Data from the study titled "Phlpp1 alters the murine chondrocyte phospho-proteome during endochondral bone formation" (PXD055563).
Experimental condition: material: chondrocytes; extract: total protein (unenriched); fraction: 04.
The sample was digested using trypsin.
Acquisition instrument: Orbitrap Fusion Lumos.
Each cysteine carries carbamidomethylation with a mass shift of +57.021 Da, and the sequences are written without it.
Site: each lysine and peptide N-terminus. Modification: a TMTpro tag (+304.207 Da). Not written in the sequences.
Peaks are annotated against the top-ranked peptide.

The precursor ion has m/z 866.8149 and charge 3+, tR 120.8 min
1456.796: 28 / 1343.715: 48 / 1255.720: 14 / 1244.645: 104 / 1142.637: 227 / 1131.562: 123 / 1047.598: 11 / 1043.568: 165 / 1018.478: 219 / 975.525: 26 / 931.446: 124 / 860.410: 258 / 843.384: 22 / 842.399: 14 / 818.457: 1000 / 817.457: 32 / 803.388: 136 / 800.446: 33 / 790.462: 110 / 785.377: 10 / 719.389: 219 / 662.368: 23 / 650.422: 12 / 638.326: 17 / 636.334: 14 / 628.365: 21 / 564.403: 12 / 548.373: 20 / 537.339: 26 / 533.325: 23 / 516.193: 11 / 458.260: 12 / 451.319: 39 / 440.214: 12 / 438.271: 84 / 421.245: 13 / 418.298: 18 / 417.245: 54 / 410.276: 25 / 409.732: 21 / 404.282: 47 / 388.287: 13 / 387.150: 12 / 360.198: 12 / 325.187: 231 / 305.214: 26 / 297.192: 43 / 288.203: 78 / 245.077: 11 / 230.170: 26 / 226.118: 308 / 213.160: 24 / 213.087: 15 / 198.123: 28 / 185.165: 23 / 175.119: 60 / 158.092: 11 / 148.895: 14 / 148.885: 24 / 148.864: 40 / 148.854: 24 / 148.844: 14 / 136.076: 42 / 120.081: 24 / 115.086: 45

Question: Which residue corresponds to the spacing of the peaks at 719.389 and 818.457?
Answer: Delta = 99.068; match: valine (V) (residue mass 99.068).

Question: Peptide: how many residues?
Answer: It contains 22 residues.

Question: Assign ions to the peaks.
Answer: 175.119 -> y1 +R; 288.203 -> y2 +I; 417.245 -> y3 +E; 803.388 -> y7; 860.410 -> y8 +G; 931.446 -> y9 +A; 1018.478 -> y10 +S; 1131.562 -> y11 +I; 1244.645 -> y12 +L; 1343.715 -> y13 +V; 1456.796 -> y14 +L; 404.282 -> b1 +V; 533.325 -> b2 +E; 662.368 -> b3 +E; 719.389 -> b4 +G; 818.457 -> b5 +V; 1043.568 -> b7 +PQ; 1142.637 -> b8 +V; 1255.720 -> b9 +L; 158.092 -> y1-NH3; 785.377 -> y7-H2O; 842.399 -> y8-H2O; 843.384 -> y8-NH3; 800.446 -> b5-H2O; 790.462 -> a5; 185.165 -> internal-VL-CO; 198.123 -> internal-PQ-CO; 213.160 -> internal-VL; 226.118 -> internal-PQ; 245.077 -> internal-DE; 325.187 -> internal-VPQ; 387.150 -> internal-PSSD; 438.271 -> internal-PQVL; 516.193 -> internal-PSSDE; 537.339 -> internal-PQVLV; 650.422 -> internal-PQVLVL; 305.214 -> whole tag

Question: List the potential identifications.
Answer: VEEGVPQVLVLISAGPSSDEIR, 99%

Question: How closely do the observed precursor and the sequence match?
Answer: The expected m/z is 866.8152, making the error -0.3 ppm.

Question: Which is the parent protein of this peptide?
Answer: Collagen alpha-3(VI) chain (Col6a3, E9PWQ3), residues 341 to 362.

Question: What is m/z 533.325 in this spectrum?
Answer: It is b2 at m/z 533.325: the first 2 residues (VE), charge 1+.

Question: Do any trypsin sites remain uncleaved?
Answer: No.